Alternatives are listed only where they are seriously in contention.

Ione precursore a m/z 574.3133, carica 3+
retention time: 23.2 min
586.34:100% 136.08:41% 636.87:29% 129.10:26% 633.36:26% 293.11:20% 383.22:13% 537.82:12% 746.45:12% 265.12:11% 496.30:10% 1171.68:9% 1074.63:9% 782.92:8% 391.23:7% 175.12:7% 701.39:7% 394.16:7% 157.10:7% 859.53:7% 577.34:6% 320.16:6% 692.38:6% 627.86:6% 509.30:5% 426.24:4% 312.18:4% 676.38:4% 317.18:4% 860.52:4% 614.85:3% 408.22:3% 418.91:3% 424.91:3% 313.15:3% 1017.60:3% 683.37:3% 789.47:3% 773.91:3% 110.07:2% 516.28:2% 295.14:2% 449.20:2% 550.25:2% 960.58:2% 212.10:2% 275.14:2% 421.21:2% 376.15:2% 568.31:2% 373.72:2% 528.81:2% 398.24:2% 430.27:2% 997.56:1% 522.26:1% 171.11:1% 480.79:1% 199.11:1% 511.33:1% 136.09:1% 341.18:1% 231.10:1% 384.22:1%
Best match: GVYETPGGTLIHIAHR, 99%
Formula: C77H121N23O22
Theoretical neutral mass: 1719.9057 Da
Mass error: +7.2 ppm
Share of listed intensity explained: 90%
Bonds covered: 14 of 15
Protein match: Argininosuccinate synthase (argG, P61522)
Peak annotations: 175.12 y1 | 312.18 y2 | 383.22 y3 | 496.30 y4 | 633.36 y5 | 317.18 y5^2+ | 746.45 y6 | 373.72 y6^2+ | 859.53 y7 | 430.27 y7^2+ | 960.58 y8 | 480.79 y8^2+ | 1017.60 y9 | 509.30 y9^2+ | 1074.63 y10 | 537.82 y10^2+ | 1171.68 y11 | 586.34 y11^2+ | 636.87 y12^2+ | 701.39 y13^2+ | 782.92 y14^2+ | 157.10 b2 | 320.16 b3 | 449.20 b4 | 550.25 b5 | 773.91 b15^2+ | 528.81 y10-H2O^2+ | 577.34 y11-H2O^2+ | 627.86 y12-H2O^2+ | 692.38 y13-H2O^2+ | 129.10 a2 | 421.21 a4 | 522.26 a5 | 568.31 p-H2O^3+ | 171.11 int TP-CO | 199.11 int TP | 212.10 int PGG | 231.10 int ET | 265.12 int YE-CO | 293.11 int YE | 313.15 int TPGG | 376.15 int YET-H2O | 394.16 int YET | 426.24 int PGGTL | 110.07 imm H | 136.08 imm Y

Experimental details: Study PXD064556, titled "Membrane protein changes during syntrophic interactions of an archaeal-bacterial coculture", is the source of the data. Species in the dataset: Nitratidesulfovibrio vulgaris str. Hildenborough and Methanococcus maripaludis S2. Sample details: material: whole cells; medium: CCMA medium, anaerobic, 37 °C; time: stationary phase. The peptides come from proteins digested with trypsin. Note that the data were acquired on Orbitrap Exploris 480 with HCD fragmentation.